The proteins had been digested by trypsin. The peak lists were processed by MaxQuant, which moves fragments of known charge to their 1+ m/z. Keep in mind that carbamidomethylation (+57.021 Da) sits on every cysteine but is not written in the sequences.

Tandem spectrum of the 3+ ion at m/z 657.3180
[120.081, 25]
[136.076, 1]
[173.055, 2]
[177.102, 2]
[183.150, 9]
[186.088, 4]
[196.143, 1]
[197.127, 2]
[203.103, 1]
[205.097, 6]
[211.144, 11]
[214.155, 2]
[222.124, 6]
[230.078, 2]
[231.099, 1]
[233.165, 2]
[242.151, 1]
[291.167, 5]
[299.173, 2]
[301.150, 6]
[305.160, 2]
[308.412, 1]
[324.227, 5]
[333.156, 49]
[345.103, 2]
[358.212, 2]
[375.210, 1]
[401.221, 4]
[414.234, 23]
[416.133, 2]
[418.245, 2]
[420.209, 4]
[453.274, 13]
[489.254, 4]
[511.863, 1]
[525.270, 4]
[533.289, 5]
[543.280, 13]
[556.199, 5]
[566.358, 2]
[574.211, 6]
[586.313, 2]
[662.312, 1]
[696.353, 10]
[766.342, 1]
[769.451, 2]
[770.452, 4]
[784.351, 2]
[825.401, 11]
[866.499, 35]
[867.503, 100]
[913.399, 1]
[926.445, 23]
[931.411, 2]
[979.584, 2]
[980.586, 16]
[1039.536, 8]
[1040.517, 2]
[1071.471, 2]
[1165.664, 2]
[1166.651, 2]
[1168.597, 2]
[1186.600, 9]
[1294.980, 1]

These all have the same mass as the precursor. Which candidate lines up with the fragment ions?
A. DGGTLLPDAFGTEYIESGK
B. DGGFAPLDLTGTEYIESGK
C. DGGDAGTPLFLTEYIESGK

It's C: DGGDAGTPLFLTEYIESGK.

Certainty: secure
Assignments: 120.081 Imm-F; 136.076 Imm-Y; 173.055 b2; 230.078 b3; 291.167 y3; 345.103 b4; 358.212 internal PLF; 416.133 b5; 420.209 y4; 533.289 y5; 556.199 b7-H2O; 574.211 b7; 696.353 y6; 766.342 b9-H2O; 784.351 b9; 825.401 y7; 913.399 b10-H2O; 926.445 y8; 931.411 b10; 1039.536 y9; 1168.597 y10-H2O; 1186.600 y10